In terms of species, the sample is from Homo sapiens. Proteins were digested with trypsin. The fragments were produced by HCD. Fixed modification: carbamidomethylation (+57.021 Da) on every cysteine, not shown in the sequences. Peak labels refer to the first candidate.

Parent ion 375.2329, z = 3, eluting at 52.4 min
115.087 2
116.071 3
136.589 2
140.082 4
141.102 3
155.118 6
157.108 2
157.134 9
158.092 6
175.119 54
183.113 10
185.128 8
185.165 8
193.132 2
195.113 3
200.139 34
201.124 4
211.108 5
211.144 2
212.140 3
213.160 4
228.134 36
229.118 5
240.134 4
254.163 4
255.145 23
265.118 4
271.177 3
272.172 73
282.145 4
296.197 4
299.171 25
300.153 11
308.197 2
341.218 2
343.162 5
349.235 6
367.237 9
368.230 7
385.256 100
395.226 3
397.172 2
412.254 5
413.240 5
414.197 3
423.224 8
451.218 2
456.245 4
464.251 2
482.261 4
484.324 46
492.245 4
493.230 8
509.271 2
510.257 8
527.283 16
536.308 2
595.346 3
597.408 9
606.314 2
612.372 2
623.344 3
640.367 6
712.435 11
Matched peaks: y1 175.119, y2 272.172, y2^2+ 136.589, y3 385.256, y3^2+ 193.132, y4 484.324, y5 597.408, y6 712.435, b2 228.134, b3 299.171, b4 412.254, b5 527.283, b6 640.367, y1-H2O 157.108, y1-NH3 158.092, y2-H2O 254.163, y2-NH3 255.145, y3-NH3 368.230, b2-NH3 211.108, b3-NH3 282.145, b4-NH3 395.226, b5-H2O 509.271, b5-NH3 510.257, b6-NH3 623.344, a2 200.139, a3 271.177, a6 612.372, internal-LA-CO 157.134, internal-LA 185.128, internal-LV-CO 185.165, internal-LD-CO 201.124, internal-LP 211.144, internal-LV 213.160, internal-LD 229.118, internal-ALD 300.153, internal-LALD 413.240
Peptide call: NLALDLVLPR
Confidence in the match: 0.99
Close rivals: none
Modified residues: none | Molecular formula: C51H90N14O14 | Calculated mass: 1122.6761 Da | Mass error: +0.7 ppm | Matched intensity: 83% | Backbone bonds with an ion: 8 of 9 | Protein: Carbohydrate sulfotransferase 6 (CHST6, Q9GZX3) | Precursor neutral mass: 1122.677 Da | Order not fixed by the main ion series: N1-L2